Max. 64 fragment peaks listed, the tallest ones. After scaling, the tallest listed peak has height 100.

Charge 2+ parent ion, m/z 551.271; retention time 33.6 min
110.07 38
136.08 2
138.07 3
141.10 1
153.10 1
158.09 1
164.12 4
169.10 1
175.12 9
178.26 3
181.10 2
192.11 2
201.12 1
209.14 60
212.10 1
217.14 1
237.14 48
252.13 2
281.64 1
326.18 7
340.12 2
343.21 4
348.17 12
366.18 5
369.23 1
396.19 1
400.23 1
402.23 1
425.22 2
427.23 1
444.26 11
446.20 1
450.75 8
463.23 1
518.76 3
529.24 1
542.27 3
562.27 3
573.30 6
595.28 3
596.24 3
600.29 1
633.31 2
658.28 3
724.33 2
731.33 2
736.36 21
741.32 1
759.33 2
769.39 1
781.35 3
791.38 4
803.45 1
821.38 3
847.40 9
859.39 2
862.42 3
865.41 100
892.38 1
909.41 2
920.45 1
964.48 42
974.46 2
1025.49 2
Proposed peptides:
1. HVEYETPAR (0.99)
Modified residues: none | Explained intensity: 83% | Measured neutral mass: 1100.527 Da | Termini: one end was not made by the enzyme | Residues the ladder does not order: P7-A8
Identified fragments:
H immonium: 110.07
Y immonium: 136.08
internal-PA-CO: 141.10
y1-NH3: 158.09
internal-PA: 169.10
y1: 175.12
a2: 209.14
b2: 237.14
y3-NH3: 326.18
y3: 343.21
b3-H2O: 348.17
b3: 366.18
y4-NH3: 427.23
y4: 444.26
b4: 529.24
precursor-H2O(2+): 542.27
y5: 573.30
b5: 658.28
y6: 736.36
b6-H2O: 741.32
b6: 759.33
y7-H2O: 847.40
y7: 865.41
b8-H2O: 909.41
y8: 964.48

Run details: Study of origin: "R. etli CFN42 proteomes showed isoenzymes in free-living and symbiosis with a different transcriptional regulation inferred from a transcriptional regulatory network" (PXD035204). Species sampled: Rhizobium etli CFN 42. Sample conditions: strain: CFN42; material: free-living cells; setting: free-living culture; time: 6 h growth; medium: minimal medium with ammonium chloride and succinate. Peptides were generated by digestion with trypsin. Instrument: LTQ (fragmentation by HCD).